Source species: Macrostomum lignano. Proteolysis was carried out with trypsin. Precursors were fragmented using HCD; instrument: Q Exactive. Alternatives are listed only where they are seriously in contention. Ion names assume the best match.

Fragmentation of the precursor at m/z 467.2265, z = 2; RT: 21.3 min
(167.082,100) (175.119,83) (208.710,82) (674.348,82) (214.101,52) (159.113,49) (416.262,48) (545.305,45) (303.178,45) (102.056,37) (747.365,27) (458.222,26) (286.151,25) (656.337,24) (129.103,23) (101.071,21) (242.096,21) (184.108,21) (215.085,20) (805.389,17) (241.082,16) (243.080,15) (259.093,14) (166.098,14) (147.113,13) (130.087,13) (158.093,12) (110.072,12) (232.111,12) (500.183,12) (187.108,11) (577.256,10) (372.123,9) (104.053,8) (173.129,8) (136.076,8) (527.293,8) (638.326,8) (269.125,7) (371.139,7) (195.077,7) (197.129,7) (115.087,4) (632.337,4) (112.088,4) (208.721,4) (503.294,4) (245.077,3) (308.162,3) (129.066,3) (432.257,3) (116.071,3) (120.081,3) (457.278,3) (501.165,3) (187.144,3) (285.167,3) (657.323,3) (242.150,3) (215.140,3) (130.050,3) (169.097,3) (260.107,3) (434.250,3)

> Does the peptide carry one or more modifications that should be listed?
No modifications to list.

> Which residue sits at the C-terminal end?
R, arginine.

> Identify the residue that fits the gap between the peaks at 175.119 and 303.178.
The step is 128.059; glutamine (Q) has residue mass 128.059 and matches it.

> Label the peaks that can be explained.
y1 175.119
y2 303.178
y3 416.262
y4 545.305
y5 674.348
y6 805.389
b2 260.107
y1-NH3 158.093
y2-H2O 285.167
y2-NH3 286.151
y4-H2O 527.293
y5-H2O 656.337
y5-NH3 657.323
b2-H2O 242.096
b2-NH3 243.080
b3-H2O 371.139
b3-NH3 372.123
b4-H2O 500.183
b4-NH3 501.165
a1 101.071
a2 232.111
precursor-H2O²⁺ 458.222
internal-EE-H2O 241.082
internal-IQ 242.150
internal-EE 259.093
E immonium 102.056
M immonium 104.053
R-NH3 immonium 112.088

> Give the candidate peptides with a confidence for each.
QMEEIQR
Conf.: high